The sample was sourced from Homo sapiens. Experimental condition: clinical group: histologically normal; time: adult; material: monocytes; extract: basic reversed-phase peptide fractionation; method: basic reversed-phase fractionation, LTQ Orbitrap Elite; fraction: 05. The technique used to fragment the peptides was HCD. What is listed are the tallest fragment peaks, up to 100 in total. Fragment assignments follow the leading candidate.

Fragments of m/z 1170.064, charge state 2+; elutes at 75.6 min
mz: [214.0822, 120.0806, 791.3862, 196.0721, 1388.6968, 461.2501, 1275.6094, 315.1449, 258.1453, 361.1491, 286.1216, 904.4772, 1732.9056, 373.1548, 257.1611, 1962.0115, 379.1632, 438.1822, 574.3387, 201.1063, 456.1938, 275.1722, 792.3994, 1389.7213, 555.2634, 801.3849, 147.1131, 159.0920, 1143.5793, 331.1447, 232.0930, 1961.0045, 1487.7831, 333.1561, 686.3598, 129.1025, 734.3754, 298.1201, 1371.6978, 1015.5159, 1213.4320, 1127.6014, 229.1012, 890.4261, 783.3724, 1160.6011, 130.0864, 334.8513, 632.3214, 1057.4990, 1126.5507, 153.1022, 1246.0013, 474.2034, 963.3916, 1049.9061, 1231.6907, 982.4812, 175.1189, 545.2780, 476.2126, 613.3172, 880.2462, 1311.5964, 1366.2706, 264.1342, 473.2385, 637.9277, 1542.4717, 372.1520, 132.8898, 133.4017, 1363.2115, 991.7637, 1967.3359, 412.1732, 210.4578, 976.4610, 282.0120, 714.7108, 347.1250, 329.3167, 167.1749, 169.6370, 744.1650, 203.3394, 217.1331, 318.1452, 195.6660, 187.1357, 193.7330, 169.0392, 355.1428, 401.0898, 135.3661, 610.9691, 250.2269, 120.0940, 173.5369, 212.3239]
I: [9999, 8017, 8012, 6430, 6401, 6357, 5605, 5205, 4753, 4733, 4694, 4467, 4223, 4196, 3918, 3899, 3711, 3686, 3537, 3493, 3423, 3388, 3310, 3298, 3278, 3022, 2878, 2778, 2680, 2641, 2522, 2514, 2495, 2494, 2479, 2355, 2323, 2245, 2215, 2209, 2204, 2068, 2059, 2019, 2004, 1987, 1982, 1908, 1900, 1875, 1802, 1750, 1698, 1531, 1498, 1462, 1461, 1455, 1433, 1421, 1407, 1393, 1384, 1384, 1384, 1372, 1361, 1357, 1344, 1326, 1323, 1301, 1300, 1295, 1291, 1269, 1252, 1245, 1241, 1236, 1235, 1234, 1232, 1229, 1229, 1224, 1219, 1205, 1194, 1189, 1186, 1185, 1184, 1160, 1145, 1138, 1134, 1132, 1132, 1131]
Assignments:
m/z 147.1131: y(1) +K
m/z 275.1722: y(2) +Q
m/z 461.2501: y(3) +W
m/z 574.3387: y(4) +L
m/z 734.3754: y(5) +C[Carbamidomethyl]
m/z 791.3862: y(6) +G
m/z 904.4772: y(7) +L
m/z 1160.6011: y(9) +QQ
m/z 1275.6094: y(10) +D
m/z 1388.6968: y(11) +L
m/z 1487.7831: y(12) +V
m/z 232.0930: b(2) +[Carbamyl]-ST
m/z 379.1632: b(3) +F
m/z 476.2126: b(4) +P
m/z 129.1025: y(1)-H2O
m/z 130.0864: y(1)-NH3
m/z 257.1611: y(2)-H2O
m/z 258.1453: y(2)-NH3
m/z 1015.5159: y(8)-NH3
m/z 1143.5793: y(9)-NH3
m/z 1371.6978: y(11)-NH3
m/z 214.0822: b(2)-H2O
m/z 361.1491: b(3)-H2O
m/z 286.1216: int. PMG
m/z 331.1447: int. LGC[Carbamidomethyl]
m/z 372.1520: int. DQQ
m/z 373.1548: int. PMGS
m/z 474.2034: int. PMGST
m/z 120.0806: imm F
m/z 159.0920: imm W
First choice: [Carbamyl]-STFPMGSTVLDQQLGC[Carbamidomethyl]LWQK
Assignment confidence: 0.99
PTMs: carbamylation on the N-terminus and carbamidomethylation on C16
Calculated monoisotopic mass: 2338.1086 Da
Source protein: WD repeat-containing protein 1 (WDR1, O75083)
Organism: Homo sapiens
Neutral mass: 2338.113 Da